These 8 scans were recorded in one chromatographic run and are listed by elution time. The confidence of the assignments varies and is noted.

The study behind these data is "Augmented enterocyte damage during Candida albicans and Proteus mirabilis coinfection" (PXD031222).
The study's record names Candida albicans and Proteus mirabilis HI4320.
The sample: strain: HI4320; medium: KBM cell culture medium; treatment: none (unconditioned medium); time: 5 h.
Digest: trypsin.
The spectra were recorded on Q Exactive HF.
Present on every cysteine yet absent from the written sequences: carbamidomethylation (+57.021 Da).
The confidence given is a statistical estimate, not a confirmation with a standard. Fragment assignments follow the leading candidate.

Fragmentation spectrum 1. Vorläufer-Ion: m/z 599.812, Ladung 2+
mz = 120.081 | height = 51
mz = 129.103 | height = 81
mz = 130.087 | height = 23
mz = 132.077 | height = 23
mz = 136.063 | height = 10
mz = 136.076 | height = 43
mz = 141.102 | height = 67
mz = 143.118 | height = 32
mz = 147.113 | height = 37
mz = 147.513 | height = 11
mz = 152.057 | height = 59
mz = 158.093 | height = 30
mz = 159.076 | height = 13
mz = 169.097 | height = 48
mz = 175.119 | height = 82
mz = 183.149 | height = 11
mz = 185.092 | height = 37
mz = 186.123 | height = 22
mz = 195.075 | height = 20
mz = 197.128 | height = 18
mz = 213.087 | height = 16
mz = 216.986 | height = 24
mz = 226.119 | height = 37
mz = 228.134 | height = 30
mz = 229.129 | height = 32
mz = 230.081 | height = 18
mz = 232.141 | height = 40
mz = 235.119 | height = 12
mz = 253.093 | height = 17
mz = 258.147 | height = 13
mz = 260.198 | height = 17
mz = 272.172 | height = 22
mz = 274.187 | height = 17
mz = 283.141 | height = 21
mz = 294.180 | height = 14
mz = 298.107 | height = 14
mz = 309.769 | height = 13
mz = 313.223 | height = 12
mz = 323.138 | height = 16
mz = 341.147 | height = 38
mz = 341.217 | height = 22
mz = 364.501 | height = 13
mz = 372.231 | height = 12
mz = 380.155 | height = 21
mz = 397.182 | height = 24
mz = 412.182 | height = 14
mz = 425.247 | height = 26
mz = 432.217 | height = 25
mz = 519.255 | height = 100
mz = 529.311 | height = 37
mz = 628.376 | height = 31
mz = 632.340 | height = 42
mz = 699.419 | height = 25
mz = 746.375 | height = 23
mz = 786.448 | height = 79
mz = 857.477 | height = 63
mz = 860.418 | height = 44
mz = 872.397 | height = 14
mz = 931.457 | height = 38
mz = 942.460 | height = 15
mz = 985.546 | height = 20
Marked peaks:
- y1, 175.12
- y5, 529.31
- y6, 628.38
- y7, 699.42
- y8, 786.45
- y9, 857.48
- y10, 985.55
- b2, 213.09
- b3, 341.15
- b4, 412.18
- y1-NH3, 158.09
- y2-NH3, 229.13
- y4-NH3, 425.25
- b2-H2O, 195.08
- b3-H2O, 323.14
- a2, 185.09
- internal SAV, 258.15
Matches:
#1 DPQASAVSPVAR selected as M+1 0.90
Calculated monoisotopic mass: 1196.6149 Da
Cleavages seen: 7 of 11
Protein match: Amidotransferase (PMI0350, B4EUT2)

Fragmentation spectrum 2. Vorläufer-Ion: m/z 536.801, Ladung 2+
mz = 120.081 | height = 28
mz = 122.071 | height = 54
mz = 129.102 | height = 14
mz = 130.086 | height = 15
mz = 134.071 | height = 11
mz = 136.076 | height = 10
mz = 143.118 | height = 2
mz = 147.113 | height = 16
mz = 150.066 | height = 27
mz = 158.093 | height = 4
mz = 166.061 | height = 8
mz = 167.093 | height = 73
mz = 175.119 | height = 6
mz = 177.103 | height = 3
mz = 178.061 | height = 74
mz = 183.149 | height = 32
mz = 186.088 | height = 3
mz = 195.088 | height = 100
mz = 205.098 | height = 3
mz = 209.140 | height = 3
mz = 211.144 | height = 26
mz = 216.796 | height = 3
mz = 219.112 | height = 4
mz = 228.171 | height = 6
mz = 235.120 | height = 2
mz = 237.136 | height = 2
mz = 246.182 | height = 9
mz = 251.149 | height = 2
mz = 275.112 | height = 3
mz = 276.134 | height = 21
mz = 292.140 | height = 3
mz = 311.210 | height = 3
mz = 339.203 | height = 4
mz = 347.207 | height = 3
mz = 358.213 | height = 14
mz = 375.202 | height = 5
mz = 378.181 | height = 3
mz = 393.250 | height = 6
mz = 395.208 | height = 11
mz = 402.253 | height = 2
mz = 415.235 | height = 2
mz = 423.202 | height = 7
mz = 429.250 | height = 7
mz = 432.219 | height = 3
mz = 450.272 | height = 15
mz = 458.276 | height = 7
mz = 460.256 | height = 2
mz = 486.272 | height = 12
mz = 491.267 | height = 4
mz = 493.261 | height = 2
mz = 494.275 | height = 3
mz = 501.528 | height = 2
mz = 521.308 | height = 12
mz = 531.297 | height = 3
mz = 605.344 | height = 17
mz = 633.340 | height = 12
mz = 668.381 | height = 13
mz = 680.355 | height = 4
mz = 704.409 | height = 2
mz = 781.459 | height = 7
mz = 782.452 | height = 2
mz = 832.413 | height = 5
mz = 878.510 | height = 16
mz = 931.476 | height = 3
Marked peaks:
- y1, 147.11
- y2, 246.18
- y3, 393.25
- y4, 450.27
- y5, 521.31
- y6, 668.38
- y7, 781.46
- y8, 878.51
- b2, 195.09
- b3, 292.14
- b7, 680.36
- y1-H2O, 129.10
- y1-NH3, 130.09
- y2-H2O, 228.17
- a2, 167.09
- internal GF-CO, 177.10
- internal PL-CO, 183.15
- internal GF, 205.10
- internal PL, 211.14
- internal FA, 219.11
- internal HP, 235.12
- internal FAG, 276.13
- internal PLF, 358.21
- internal AGFV, 375.20
- internal FAGF, 423.20
- internal PLFA, 429.25
- internal PLFAG, 486.27
- internal PLFAGF, 633.34
- immonium F, 120.08
Matches:
#1 GHPLFAGFVK 0.99
Calculated monoisotopic mass: 1071.5866 Da
Cleavages seen: 8 of 9
Protein match: CTP synthase (pyrG, B4EUF6)

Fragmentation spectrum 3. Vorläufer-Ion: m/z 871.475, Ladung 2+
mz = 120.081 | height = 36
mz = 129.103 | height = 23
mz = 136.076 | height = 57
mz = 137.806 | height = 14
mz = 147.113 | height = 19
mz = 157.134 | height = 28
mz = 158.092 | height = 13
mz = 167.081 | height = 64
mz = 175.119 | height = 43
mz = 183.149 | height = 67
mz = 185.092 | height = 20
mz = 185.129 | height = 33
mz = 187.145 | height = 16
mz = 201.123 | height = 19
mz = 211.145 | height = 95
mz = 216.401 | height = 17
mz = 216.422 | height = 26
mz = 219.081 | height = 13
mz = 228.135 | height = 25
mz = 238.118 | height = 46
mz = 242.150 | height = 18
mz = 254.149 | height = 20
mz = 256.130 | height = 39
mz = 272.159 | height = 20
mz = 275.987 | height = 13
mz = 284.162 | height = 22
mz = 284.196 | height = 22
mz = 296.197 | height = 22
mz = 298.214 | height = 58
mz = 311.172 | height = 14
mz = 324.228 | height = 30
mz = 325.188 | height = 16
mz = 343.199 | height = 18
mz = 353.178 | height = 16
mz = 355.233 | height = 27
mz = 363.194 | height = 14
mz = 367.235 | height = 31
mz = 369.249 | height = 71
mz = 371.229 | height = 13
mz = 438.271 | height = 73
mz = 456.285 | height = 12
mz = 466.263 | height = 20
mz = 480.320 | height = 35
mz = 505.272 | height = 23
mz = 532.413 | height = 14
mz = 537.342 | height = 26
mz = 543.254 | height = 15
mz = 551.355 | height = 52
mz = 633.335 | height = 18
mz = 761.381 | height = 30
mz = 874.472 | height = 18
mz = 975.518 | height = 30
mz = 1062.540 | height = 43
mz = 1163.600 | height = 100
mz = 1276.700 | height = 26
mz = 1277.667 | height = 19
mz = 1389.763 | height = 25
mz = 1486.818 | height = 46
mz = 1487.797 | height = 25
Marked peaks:
- y1, 175.12
- y3, 363.19
- y5, 505.27
- y6, 633.34
- y7, 761.38
- y8, 874.47
- y9, 975.52
- y10, 1062.54
- y11, 1163.60
- y12, 1276.70
- y13, 1389.76
- y14, 1486.82
- b2, 185.09
- b3, 256.13
- b4, 353.18
- b5, 466.26
- y1-NH3, 158.09
- b2-H2O, 167.08
- b3-H2O, 238.12
- a3, 228.14
- a4, 325.19
- a5, 438.27
- internal PLI, 324.23
- internal TLQ, 343.20
Matches:
#1 PSAPLITSTLQQAASTR 0.99
Calculated monoisotopic mass: 1740.9370 Da
Cleavages seen: 13 of 16
Protein match: DNA topoisomerase 1 (topA, B4EW25)

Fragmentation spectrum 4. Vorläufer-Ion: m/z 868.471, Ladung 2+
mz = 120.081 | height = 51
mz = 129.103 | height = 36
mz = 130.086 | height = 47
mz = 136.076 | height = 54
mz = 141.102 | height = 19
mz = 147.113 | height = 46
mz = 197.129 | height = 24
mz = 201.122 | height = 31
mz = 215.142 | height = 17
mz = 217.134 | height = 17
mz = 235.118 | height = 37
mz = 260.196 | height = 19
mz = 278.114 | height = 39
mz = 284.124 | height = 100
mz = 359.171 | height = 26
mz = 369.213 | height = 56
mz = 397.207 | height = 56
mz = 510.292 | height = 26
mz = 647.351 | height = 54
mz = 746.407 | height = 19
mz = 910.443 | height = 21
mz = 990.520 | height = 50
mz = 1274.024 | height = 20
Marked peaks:
- y1, 147.11
- y9, 990.52
- b3, 284.12
- b4, 397.21
- b5, 510.29
- b6, 647.35
- y1-H2O, 129.10
- y1-NH3, 130.09
- a2, 141.10
- a4, 369.21
- internal VP, 197.13
- internal SL, 201.12
- internal PFN, 359.17
- immonium F, 120.08
Matches:
#1 PADIIHVPFNSLDAVK 0.90
Calculated monoisotopic mass: 1734.9305 Da
Cleavages seen: 6 of 15
Protein match: Acetylornithine/succinyldiaminopimelate aminotransferase (argD, B4EZ61)

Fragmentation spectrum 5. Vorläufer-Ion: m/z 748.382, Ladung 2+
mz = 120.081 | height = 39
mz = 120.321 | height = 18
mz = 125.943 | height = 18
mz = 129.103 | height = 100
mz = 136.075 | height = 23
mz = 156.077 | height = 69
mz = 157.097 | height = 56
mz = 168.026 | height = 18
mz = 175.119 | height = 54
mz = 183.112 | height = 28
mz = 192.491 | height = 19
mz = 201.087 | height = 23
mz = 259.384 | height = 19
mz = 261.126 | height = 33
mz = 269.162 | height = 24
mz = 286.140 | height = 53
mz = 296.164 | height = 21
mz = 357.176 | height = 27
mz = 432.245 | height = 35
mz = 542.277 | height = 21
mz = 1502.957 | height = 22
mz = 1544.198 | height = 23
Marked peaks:
- y1, 156.08
- y2, 269.16
- y5, 542.28
- b2, 157.10
- b3, 286.14
- b4, 357.18
- a2, 129.10
- internal EA, 201.09
Matches:
#1 GVEALEQQVAMALH 0.90
Calculated monoisotopic mass: 1494.7501 Da
Cleavages seen: 6 of 13
Protein match: Glutamine--fructose-6-phosphate aminotransferase [isomerizing] (glmS, B4F0F0)

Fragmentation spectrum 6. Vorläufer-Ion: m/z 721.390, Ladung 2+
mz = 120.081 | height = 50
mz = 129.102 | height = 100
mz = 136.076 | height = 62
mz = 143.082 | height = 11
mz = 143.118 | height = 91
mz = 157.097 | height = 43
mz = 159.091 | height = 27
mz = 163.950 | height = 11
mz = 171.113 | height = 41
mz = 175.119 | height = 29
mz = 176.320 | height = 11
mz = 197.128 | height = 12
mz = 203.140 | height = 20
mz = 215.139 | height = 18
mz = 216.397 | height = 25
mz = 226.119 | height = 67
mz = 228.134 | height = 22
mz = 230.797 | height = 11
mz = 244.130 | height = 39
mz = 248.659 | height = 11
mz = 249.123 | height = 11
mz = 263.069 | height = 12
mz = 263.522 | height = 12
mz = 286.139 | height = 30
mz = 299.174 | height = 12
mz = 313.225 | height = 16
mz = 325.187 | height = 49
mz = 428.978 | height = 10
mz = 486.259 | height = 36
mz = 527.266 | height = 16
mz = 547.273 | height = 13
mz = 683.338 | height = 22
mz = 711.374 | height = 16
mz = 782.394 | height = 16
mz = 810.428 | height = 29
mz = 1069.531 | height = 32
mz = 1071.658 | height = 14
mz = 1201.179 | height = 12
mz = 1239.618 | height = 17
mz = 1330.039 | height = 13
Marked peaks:
- y2, 203.14
- b2, 244.13
- b4, 486.26
- b6, 711.37
- b7, 810.43
- b10, 1069.53
- b12, 1239.62
- b2-H2O, 226.12
- internal GLG, 228.13
- internal AGLG, 299.17
- internal PQV, 325.19
- internal PQVMA, 527.27
Matches:
#1 KDELPQVMAGLGIA 0.80
#2 anything else 0.20

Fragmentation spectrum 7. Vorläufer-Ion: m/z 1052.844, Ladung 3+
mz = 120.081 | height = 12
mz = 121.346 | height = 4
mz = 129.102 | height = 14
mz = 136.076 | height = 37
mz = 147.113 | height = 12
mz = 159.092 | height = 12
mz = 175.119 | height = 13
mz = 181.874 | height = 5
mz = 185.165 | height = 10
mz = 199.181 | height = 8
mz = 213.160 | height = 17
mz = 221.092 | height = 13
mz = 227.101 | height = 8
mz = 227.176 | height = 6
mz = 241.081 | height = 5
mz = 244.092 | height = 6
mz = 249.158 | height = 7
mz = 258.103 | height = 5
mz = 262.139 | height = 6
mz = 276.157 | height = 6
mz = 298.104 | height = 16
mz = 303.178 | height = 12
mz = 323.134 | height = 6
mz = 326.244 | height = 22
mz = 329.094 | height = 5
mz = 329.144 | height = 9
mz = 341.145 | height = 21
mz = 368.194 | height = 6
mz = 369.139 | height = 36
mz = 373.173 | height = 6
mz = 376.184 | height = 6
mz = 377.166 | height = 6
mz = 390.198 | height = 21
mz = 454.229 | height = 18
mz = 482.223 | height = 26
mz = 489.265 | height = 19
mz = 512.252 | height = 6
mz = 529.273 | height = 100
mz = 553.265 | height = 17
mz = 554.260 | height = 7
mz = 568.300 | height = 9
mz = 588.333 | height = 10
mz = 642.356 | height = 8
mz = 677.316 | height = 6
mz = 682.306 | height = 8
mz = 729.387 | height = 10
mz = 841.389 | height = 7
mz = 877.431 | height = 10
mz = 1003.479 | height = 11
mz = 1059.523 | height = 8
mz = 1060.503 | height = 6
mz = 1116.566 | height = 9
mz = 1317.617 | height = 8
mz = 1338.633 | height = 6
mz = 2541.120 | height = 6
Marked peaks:
- y1, 147.11
- y2, 276.16
- y3, 390.20
- y4, 489.27
- y5, 588.33
- y8, 1003.48
- y9, 1116.57
- b2, 221.09
- b7, 877.43
- y1-H2O, 129.10
- y3-NH3, 373.17
- internal N[Deamidated]GA, 244.09
- internal PEN-H2O, 323.13
- internal VGN[Deamidated]G, 329.14
- internal PEN, 341.15
- immonium F, 120.08
- immonium Y, 136.08
- immonium W, 159.09
Matches:
#1 YGVNWTRPENFVGN[Deamidated]GAYLIDNWVVNEK selected as M+1 0.75
#2 YGVNWTRPEN[Deamidated]FVGNGAYLIDNWVVNEK selected as M+1 0.10
Protein match: Oligopeptide ABC transporter, oligopeptide-binding protein (oppA2, B4EXB1)

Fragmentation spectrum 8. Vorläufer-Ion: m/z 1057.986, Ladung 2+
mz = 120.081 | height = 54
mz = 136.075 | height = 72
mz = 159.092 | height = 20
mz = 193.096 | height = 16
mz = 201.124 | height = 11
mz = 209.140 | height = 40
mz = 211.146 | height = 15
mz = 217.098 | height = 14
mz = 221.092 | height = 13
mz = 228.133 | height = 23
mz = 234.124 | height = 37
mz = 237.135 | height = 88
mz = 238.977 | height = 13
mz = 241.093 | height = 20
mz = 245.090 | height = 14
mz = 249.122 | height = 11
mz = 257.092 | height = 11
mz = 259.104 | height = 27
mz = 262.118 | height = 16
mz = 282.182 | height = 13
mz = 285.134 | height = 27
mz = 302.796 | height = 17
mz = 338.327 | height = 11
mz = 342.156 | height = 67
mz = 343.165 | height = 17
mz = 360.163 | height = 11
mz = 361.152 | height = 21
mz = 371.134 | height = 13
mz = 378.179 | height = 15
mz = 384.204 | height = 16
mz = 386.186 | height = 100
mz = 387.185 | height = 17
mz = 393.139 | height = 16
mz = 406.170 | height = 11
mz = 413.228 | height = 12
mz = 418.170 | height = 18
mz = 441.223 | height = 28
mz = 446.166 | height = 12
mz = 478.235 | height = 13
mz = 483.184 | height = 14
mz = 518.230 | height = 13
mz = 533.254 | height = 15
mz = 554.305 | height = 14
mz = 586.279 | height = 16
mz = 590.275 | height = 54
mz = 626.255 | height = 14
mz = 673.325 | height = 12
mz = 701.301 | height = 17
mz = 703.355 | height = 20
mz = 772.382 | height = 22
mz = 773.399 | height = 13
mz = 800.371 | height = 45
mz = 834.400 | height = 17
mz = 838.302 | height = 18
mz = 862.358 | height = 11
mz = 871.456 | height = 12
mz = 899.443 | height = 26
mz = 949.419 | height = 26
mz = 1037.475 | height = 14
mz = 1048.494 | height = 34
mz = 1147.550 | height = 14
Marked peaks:
- y2, 249.12
- y3, 386.19
- y4, 533.25
- y5, 590.28
- y6, 703.36
- y7, 834.40
- y8, 949.42
- y9, 1048.49
- y10, 1147.55
- b3, 259.10
- b4, 406.17
- b6, 626.26
- b3-H2O, 241.09
- b5-NH3, 446.17
- b8-NH3, 838.30
- a4, 378.18
- internal GFH, 342.16
- internal FHV, 384.20
- internal YDN, 393.14
- internal GFHV, 441.22
- internal FGYD, 483.18
- immonium F, 120.08
- immonium Y, 136.08
Matches:
#1 GSNFGYDNLVVDMLGFHVM 0.99
Calculated monoisotopic mass: 2113.9601 Da
Cleavages seen: 12 of 18
Protein match: 2-dehydro-3-deoxyphosphooctonate aldolase (kdsA, B4EVS0)